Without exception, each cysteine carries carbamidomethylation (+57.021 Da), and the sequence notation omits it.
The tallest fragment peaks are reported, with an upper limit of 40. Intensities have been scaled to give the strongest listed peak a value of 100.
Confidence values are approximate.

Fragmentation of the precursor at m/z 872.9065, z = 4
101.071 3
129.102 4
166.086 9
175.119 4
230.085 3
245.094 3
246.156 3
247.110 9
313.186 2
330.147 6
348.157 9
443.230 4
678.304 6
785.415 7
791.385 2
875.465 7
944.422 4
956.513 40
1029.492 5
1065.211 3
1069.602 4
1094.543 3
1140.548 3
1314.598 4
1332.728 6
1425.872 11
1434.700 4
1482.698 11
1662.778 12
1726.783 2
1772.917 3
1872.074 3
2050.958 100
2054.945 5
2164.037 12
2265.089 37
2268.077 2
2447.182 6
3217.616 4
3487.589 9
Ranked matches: no confident match
Precursor neutral mass: 3487.597 Da

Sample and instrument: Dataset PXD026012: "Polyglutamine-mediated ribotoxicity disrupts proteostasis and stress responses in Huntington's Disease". The study's record names Homo sapiens and Mus musculus. Experimental condition: method: HCD, Orbitrap MS/MS peak list (MaxQuant). The protease used was trypsin. These are deconvoluted peaks, so an ion of higher charge, the precursor included, can appear at its 1+ m/z.